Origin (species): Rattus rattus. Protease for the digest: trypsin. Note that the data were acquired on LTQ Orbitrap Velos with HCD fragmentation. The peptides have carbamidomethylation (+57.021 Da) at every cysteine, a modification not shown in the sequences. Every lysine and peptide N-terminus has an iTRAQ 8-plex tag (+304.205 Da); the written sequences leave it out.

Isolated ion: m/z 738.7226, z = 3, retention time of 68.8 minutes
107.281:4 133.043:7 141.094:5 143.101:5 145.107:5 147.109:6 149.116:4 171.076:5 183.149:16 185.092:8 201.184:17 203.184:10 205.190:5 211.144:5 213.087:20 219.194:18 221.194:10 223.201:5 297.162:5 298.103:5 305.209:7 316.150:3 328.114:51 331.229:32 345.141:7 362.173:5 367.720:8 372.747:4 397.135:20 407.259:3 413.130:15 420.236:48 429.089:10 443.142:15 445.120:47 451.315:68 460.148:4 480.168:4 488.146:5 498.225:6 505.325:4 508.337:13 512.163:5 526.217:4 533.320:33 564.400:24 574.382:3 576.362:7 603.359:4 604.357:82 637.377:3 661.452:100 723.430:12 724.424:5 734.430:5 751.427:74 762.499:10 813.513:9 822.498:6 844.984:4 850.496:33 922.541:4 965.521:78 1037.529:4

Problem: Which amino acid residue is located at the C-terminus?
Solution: K = lysine.

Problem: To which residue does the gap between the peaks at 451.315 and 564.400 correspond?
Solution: The two peaks differ by 113.085; this matches leucine or isoleucine (L/I), residue mass 113.084.

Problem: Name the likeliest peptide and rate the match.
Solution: DLAFVDPDDCTPLK, probability 99%

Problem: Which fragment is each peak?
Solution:
133.043 → C(cam) immonium
183.149 → internal PL-CO
185.092 → internal DP-CO
211.144 → internal PL
213.087 → internal DP
305.209 → whole tag
328.114 → internal DPD
331.229 → y3(2+)
362.173 → internal FVD
372.747 → y4-H2O(2+)
420.236 → b1
443.142 → internal DPDD
451.315 → y1
488.146 → internal PDDC
505.325 → a2
533.320 → b2
564.400 → y2
576.362 → a3
604.357 → b3
661.452 → y3
723.430 → a4
724.424 → a4 M+1
751.427 → b4
762.499 → y4
822.498 → a5
850.496 → b5
965.521 → b6

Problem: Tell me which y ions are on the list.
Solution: y1, y2, y3 and y4.

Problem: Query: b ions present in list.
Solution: b1, b2, b3, b4, b5 and b6.

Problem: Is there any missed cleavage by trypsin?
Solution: No site was missed.